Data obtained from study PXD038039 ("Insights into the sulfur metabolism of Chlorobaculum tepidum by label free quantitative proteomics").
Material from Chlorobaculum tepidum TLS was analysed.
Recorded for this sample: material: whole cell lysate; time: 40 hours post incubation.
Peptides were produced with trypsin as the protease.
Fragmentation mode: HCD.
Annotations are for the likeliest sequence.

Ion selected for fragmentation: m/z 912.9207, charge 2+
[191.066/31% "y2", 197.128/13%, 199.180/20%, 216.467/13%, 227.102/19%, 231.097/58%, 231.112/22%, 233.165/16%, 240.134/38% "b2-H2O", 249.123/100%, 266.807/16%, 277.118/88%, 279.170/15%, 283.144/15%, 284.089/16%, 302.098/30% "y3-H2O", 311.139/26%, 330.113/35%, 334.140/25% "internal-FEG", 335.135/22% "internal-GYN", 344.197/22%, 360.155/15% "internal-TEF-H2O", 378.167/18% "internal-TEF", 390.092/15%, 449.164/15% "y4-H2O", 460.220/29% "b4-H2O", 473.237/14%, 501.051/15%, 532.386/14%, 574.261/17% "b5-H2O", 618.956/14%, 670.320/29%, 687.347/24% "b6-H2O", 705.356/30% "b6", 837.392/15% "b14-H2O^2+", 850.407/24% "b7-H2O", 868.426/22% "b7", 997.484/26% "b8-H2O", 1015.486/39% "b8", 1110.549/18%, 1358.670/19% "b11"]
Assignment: EKGYNIYFLTEFEGD
Certainty: fairly high, 90%
Alternatives: none in contention
Modifications: none; Formula: C85H117N17O28; Monoisotopic mass: 1823.8254 Da; Precursor error: +0.8 ppm; Cleavages seen: 5 of 14; Organism: Chlorobaculum tepidum; Measured neutral mass: 1823.827 Da; Order not fixed by the main ion series: E1-I6, L9-E11, F12-E13, G14-D15